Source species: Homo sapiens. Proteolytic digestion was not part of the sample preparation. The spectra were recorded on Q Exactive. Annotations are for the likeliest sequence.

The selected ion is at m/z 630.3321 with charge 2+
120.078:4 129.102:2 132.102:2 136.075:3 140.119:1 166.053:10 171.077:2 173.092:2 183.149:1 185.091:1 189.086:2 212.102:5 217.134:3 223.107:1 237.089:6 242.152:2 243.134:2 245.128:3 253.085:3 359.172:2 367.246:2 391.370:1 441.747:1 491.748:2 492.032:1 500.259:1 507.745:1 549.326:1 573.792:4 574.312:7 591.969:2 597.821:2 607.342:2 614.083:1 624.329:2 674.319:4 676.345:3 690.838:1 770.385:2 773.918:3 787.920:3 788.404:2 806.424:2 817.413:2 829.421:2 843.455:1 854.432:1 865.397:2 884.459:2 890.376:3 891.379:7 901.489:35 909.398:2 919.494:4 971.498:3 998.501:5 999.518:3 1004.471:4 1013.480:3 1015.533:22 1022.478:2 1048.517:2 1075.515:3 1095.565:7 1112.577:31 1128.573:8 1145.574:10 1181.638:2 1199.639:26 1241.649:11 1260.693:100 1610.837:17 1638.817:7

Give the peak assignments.
imm(F)	120.078
y1	132.102
a2	217.134
y2-18	243.134
b2	245.128
b3	359.172
b8-17^2+	491.748
b8^2+	500.259
y5	676.345
b7-17	854.432
y7-17	884.459
y7	901.489
y8-17	998.501
b8	999.518
y8	1015.533
y9-17	1095.565
y9	1112.577
b9	1128.573

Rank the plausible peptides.
FPNPKRMQEL, confident

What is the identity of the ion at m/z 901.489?
m/z: 901.489 | Ion: y7 | Description: the last 7 residues (PKRMQEL), charge 1+

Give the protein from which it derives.
Neutral alpha-glucosidase C (GANC, Q8TET4), residues 415 to 424.